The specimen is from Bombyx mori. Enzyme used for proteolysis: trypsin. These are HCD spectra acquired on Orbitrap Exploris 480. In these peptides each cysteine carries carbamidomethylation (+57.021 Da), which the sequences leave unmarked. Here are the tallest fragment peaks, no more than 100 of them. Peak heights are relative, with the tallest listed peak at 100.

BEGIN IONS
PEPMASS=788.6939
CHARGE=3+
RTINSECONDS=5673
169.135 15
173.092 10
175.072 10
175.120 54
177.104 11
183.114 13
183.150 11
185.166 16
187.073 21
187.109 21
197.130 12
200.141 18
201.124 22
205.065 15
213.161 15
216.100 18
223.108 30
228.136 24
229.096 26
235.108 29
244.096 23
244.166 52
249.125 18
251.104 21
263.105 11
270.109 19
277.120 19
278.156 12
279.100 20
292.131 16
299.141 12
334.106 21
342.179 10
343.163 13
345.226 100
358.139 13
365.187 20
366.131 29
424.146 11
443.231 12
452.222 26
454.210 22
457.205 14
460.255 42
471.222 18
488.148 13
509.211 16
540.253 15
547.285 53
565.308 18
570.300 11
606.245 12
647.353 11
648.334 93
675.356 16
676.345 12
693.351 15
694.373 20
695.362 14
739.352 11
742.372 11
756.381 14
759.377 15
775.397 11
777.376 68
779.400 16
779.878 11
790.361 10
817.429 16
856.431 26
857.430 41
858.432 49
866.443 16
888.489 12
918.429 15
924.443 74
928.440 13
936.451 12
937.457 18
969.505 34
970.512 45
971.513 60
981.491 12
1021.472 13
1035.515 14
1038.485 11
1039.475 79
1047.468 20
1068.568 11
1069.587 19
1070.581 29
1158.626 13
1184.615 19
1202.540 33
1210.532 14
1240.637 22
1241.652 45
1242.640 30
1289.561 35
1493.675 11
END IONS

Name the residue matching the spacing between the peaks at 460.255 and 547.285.
The difference is 87.030, which corresponds to serine (S), residue mass 87.032.

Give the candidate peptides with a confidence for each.
1) LNNEVTAEGFSYDFETSN[Deamidated]GIR (confidence 99%)

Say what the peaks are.
| m/z | ion |
|---|---|
| 175.120 | y1 |
| 200.141 | a2 |
| 228.136 | b2 |
| 292.131 | internal GFS |
| 342.179 | b3 |
| 343.163 | internal NEV |
| 345.226 | y3 |
| 358.139 | internal NNE |
| 366.131 | internal SYD |
| 443.231 | y4-NH3 |
| 454.210 | y8-NH3++ |
| 457.205 | internal NNEV |
| 460.255 | y4 |
| 471.222 | b4 |
| 547.285 | y5 |
| 648.334 | y6 |
| 742.372 | b7 |
| 777.376 | y7 |
| 924.443 | y8 |
| 928.440 | b9 |
| 1021.472 | y9-H2O |
| 1039.475 | y9 |
| 1202.540 | y10 |
| 1289.561 | y11 |
| 1493.675 | y13 |